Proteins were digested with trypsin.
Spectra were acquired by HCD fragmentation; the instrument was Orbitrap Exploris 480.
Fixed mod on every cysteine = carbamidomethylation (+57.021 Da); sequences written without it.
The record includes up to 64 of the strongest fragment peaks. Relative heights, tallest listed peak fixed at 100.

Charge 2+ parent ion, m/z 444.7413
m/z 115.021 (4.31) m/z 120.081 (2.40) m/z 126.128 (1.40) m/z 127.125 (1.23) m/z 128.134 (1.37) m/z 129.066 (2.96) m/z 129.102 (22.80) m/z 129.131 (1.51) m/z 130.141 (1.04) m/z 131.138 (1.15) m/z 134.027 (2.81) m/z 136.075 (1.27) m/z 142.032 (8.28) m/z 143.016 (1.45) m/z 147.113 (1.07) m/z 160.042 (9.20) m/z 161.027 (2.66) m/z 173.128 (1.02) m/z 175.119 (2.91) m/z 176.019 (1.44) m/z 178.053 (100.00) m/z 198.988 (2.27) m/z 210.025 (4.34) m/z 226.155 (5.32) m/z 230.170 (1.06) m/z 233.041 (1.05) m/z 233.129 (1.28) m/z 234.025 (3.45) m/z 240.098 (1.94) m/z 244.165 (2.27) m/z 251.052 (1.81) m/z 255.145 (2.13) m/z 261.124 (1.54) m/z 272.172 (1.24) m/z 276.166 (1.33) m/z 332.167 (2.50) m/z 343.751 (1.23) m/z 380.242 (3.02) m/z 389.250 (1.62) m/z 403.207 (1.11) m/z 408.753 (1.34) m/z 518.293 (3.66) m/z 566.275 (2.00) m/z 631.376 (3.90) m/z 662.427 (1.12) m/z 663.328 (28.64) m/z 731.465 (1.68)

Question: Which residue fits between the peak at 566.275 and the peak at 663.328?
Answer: A difference of 97.053 is observed; it matches proline (P), residue mass 97.053.

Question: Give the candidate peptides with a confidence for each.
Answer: PKPYMPR
ID confidence: high

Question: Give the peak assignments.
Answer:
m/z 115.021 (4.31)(none) m/z 120.081 (2.40)(none) m/z 126.128 (1.40)(none) m/z 127.125 (1.23)(none) m/z 128.134 (1.37)(none) m/z 129.066 (2.96)(none) m/z 129.102 (22.80)(none) m/z 129.131 (1.51)(none) m/z 130.141 (1.04)(none) m/z 131.138 (1.15)(none) m/z 134.027 (2.81)(none) m/z 136.075 (1.27)(immonium Y) m/z 142.032 (8.28)(none) m/z 143.016 (1.45)(none) m/z 147.113 (1.07)(none) m/z 160.042 (9.20)(none) m/z 161.027 (2.66)(none) m/z 173.128 (1.02)(none) m/z 175.119 (2.91)(y(1)) m/z 176.019 (1.44)(none) m/z 178.053 (100.00)(none) m/z 198.988 (2.27)(none) m/z 210.025 (4.34)(none) m/z 226.155 (5.32)(b(2)) m/z 230.170 (1.06)(none) m/z 233.041 (1.05)(none) m/z 233.129 (1.28)(none) m/z 234.025 (3.45)(none) m/z 240.098 (1.94)(none) m/z 244.165 (2.27)(none) m/z 251.052 (1.81)(none) m/z 255.145 (2.13)(y(2)-NH3) m/z 261.124 (1.54)(none) m/z 272.172 (1.24)(y(2)) m/z 276.166 (1.33)(none) m/z 332.167 (2.50)(y(5)++) m/z 343.751 (1.23)(none) m/z 380.242 (3.02)(none) m/z 389.250 (1.62)(none) m/z 403.207 (1.11)(none) m/z 408.753 (1.34)(none) m/z 518.293 (3.66)(none) m/z 566.275 (2.00)(y(4)) m/z 631.376 (3.90)(none) m/z 662.427 (1.12)(none) m/z 663.328 (28.64)(y(5)) m/z 731.465 (1.68)(none)

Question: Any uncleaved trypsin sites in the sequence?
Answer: None present.

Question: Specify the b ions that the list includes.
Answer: b2.

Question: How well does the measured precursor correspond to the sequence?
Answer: Calculated m/z 444.7416 implies an error of -0.8 ppm.